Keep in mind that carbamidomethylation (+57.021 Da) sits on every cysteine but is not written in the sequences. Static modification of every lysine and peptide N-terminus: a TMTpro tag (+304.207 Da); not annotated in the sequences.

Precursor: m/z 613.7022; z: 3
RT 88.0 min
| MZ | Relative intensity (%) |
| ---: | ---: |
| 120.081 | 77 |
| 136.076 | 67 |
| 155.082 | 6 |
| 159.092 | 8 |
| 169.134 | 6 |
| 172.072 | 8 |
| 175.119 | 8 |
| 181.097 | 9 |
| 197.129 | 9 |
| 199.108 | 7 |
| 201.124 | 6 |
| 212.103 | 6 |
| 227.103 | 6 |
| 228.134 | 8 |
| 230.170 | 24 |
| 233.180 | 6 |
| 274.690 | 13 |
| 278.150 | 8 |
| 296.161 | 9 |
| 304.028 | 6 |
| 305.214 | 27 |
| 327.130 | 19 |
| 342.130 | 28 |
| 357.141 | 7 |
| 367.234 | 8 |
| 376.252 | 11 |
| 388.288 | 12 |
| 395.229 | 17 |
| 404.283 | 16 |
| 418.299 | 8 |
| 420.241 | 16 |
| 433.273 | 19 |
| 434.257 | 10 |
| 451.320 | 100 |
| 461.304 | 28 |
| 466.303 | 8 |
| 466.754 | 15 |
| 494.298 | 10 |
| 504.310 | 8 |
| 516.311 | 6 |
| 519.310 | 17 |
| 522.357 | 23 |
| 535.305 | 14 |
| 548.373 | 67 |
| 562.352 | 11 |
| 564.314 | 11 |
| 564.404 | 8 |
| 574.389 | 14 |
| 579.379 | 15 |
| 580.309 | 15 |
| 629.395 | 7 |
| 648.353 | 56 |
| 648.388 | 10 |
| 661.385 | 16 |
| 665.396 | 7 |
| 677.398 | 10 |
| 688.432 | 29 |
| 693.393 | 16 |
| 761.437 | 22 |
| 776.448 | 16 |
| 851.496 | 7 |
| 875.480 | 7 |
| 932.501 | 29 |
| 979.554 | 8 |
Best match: DVEINGVFIPK
Assignment confidence: secure, 99%
Formula: C73[13C]14H141N15[15N]4O23; Monoisotopic mass: 1838.0799 Da; Mass error: +2.7 ppm; Bond coverage: 8 of 10; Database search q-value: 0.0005
Fragment ions: 120.081 [immonium F], 274.690 [y2++], 305.214 [cleaved tag], 420.241 [b1+], 451.320 [y1+], 519.310 [b2+], 548.373 [y2+], 648.353 [b3+], 761.437 [b4+], 875.480 [b5+], 932.501 [b6+]

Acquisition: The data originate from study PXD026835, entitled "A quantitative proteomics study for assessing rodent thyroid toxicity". In terms of species, the sample is from Rattus norvegicus. Recorded for this sample: strain: Wistar (RjHan:WI), male; material: liver; fraction: 1. Protein digestion was performed with trypsin. Note that the data were acquired on Q Exactive HF with HCD fragmentation.